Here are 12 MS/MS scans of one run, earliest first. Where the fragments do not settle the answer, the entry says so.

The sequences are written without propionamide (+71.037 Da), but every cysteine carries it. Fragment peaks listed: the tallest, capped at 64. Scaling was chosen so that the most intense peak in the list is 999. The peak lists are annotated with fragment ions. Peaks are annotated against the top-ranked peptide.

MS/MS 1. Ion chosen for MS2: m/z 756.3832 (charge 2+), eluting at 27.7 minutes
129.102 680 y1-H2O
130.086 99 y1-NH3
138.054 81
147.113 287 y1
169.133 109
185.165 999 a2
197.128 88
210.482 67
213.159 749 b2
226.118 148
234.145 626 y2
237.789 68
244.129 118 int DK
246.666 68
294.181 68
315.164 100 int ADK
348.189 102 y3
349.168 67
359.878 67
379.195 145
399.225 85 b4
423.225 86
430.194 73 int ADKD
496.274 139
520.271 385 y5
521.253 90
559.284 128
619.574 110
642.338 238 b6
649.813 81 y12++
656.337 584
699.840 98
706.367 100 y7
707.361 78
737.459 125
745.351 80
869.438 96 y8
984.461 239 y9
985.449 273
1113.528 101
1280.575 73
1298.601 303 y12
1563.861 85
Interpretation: IVADKDYSVTANSK with an M+1 precursor
How sure: tentative, 60%
Next best: IVADKDYSVTAN[Deamidated]SK (speculative, 25%)

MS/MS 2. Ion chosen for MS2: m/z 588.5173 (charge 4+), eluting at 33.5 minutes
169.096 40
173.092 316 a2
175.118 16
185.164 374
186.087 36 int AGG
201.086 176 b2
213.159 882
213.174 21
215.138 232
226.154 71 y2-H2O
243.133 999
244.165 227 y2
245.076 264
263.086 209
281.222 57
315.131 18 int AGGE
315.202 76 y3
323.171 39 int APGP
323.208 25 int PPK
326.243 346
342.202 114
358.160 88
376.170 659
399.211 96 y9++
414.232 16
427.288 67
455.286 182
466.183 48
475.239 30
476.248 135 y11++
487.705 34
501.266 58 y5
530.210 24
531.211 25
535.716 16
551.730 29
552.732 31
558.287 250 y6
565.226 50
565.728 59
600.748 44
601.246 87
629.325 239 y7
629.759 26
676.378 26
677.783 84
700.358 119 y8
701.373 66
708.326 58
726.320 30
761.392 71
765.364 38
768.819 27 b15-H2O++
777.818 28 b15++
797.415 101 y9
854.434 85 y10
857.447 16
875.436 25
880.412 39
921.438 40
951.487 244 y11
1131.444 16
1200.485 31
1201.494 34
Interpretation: AEPPKAPEQEQAAPGPAAGGEAPK + an iron(III) ion in place of three protons (+52.911 Da) (site open)
How sure: good, 90%

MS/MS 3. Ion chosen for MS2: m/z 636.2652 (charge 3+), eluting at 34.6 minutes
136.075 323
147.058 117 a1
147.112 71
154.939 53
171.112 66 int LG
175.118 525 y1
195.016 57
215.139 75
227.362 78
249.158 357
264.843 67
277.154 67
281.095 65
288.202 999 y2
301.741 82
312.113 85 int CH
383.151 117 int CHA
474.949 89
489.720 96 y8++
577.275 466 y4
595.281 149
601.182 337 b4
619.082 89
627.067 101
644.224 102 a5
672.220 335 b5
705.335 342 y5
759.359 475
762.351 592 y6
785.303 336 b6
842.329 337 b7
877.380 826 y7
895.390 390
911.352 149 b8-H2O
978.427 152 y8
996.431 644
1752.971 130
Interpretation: CDCHALGSTN[Deamidated]GQCDIR
How sure: good, 90%
Share of listed intensity explained: 64%

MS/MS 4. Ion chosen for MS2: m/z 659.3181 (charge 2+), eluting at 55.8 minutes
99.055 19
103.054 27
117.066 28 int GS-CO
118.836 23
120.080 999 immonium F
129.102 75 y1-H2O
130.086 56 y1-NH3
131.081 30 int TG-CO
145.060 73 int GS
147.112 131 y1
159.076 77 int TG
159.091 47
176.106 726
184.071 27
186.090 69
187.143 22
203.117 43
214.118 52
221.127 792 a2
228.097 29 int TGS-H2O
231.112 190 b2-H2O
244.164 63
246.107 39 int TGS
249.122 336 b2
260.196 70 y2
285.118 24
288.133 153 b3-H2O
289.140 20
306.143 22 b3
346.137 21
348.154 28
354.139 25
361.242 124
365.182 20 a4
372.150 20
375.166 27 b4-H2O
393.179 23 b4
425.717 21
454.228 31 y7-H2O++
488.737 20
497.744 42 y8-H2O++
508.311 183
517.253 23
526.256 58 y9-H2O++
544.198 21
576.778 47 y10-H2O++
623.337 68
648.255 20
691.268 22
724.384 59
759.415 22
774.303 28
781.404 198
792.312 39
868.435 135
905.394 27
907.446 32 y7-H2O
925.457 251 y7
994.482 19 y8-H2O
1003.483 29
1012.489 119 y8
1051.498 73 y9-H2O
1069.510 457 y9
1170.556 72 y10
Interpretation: FTGSLKEELLK + an iron(III) ion in place of three protons (+52.911 Da) (site open)
How sure: tentative, 60%
Next best: FTGLSKEELLK plus an iron(III) ion in place of three protons (+52.911 Da), site not determined (speculative, 10%)

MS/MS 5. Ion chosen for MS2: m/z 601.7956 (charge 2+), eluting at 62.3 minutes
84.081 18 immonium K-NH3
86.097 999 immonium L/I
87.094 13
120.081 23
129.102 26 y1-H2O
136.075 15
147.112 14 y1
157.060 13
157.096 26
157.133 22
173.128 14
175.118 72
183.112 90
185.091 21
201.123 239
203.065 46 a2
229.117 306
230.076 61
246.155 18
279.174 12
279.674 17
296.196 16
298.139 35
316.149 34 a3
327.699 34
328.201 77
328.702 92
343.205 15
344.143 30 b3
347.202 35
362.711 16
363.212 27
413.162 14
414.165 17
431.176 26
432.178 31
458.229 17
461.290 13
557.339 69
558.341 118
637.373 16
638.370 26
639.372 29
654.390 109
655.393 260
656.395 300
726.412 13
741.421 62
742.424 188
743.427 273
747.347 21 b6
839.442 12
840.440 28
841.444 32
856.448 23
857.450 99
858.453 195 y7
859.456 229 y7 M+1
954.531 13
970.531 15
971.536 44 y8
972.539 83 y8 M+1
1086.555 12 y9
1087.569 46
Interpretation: DDIQKM[Oxidation]NPPK with an M+1 precursor
How sure: speculative, 30%

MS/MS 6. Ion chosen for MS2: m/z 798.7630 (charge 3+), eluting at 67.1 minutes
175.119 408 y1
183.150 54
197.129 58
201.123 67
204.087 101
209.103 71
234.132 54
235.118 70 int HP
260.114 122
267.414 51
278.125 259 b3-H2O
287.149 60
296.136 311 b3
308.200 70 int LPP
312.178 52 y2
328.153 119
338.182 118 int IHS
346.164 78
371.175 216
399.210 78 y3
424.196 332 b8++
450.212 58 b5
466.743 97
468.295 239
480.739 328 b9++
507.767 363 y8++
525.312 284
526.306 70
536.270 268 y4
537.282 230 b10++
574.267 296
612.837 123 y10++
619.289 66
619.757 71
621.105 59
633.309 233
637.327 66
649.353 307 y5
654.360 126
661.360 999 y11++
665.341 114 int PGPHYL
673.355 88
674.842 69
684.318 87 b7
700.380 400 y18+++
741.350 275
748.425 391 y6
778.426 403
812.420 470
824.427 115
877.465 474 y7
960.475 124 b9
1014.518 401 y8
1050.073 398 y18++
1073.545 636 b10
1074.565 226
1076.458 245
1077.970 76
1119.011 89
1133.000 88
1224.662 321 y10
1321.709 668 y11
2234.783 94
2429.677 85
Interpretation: ASHPGPHYLLPPIHEVIHSHR
How sure: firm, 99%
Share of listed intensity explained: 63% | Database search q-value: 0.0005

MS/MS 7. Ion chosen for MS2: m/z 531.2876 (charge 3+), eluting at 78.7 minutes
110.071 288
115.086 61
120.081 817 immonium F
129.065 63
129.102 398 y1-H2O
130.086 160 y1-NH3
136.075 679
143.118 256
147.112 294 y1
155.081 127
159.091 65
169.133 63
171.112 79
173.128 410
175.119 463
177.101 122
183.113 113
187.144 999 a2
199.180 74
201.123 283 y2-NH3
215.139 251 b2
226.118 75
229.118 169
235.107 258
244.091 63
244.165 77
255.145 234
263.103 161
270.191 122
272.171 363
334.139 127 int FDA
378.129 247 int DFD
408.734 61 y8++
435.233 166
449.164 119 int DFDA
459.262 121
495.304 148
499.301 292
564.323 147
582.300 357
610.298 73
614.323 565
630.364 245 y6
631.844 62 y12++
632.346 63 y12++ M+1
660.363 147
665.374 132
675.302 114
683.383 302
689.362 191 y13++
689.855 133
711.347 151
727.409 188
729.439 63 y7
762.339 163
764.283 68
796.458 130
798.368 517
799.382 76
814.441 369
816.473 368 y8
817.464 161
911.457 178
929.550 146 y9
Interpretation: TLDFDALSVGQR[Methyl]GAK
How sure: good, 85%
Share of listed intensity explained: 35% | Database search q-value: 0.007

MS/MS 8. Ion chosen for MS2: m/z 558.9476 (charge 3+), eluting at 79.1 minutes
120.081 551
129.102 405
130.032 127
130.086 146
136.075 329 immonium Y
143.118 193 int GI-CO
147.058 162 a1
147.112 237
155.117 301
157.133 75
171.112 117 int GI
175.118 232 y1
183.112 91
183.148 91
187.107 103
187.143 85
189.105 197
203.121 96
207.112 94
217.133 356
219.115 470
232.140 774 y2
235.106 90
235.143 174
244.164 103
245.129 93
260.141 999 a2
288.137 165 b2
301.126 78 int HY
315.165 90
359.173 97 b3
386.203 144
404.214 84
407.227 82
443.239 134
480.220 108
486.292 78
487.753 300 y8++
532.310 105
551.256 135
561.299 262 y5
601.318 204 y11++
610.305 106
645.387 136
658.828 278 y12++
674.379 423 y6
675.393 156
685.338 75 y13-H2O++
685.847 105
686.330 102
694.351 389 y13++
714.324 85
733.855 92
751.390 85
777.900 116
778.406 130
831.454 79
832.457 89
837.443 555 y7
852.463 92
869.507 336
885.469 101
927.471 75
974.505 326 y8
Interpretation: CLAN[Deamidated]GGIHYITLDGR
How sure: good, 90%
Share of listed intensity explained: 47%

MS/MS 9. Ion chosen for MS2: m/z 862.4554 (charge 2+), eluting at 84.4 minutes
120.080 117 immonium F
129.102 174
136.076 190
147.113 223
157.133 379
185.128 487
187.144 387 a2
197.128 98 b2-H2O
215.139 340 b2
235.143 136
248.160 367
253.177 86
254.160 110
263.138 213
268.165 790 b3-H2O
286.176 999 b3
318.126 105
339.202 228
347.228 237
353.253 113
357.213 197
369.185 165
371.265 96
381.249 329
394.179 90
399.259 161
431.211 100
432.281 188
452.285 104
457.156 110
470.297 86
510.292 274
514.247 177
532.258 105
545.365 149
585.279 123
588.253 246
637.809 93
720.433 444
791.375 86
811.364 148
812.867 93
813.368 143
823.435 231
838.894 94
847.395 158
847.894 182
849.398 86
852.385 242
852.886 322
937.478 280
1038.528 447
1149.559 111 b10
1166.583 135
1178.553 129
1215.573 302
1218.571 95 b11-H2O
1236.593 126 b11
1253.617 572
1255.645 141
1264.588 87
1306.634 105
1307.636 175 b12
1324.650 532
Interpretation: LTAFDRTNTESAKIR with an M+1 precursor
How sure: speculative, 35%

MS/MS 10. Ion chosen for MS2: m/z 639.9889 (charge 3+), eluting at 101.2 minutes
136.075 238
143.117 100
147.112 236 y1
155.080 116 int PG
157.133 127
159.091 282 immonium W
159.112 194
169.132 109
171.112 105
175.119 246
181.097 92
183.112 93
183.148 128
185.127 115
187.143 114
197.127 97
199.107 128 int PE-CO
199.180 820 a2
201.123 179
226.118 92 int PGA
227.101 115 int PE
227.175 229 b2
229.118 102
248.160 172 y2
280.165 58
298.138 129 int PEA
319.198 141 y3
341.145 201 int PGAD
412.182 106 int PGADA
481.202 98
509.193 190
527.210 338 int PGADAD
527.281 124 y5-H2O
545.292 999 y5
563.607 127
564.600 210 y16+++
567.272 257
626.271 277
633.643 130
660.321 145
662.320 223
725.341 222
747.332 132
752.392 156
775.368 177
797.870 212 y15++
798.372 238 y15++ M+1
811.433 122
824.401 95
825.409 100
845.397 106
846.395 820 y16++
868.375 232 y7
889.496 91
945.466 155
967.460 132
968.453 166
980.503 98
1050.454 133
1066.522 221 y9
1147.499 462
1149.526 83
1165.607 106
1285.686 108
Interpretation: IIPGADADVVVWDPEATK with a sodium ion in place of a proton (+21.982 Da) (unlocalised)
How sure: good, 90%

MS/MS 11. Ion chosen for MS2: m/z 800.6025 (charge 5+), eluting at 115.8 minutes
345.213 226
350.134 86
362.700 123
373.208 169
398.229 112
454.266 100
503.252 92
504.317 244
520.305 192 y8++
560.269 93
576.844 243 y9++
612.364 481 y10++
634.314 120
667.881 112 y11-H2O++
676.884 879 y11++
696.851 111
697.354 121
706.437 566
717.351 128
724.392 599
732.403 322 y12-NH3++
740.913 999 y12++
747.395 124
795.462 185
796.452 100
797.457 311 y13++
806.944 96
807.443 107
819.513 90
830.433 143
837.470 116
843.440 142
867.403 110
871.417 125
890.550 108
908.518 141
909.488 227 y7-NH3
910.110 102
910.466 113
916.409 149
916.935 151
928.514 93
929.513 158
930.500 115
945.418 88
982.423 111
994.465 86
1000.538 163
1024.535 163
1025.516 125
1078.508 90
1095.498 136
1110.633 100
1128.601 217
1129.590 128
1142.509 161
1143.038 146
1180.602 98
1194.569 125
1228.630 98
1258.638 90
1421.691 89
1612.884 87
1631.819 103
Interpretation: APDAGGCLHADPDLGVLCPTGCQLQEALLQQERPIR with an M+1 precursor
How sure: tentative, 60%

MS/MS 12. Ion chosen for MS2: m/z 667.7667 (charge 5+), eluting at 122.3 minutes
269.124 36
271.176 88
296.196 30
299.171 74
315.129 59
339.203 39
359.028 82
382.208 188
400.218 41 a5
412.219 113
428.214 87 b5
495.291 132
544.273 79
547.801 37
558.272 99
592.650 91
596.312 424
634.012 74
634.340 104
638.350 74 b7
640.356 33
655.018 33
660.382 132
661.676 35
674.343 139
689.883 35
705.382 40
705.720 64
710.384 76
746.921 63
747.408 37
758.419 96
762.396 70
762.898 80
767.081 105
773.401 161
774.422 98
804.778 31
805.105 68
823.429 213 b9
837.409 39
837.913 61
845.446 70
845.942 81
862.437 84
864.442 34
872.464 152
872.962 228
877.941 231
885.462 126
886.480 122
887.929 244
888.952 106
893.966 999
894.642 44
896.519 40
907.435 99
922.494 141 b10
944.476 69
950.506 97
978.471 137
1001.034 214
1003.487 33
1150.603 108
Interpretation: IAGDAPLQGVLGGALTIPCHVHYLRPPPSRR with an M+2 precursor
How sure: tentative, 45%

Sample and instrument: Sample: Homo sapiens. The sample: material: brain tissue, Brodmann area 39; extract: sarkosyl-insoluble fraction; clinical group: progressive supranuclear palsy. Digestion protease: trypsin. Note that the data were acquired on Q Exactive HF with HCD fragmentation.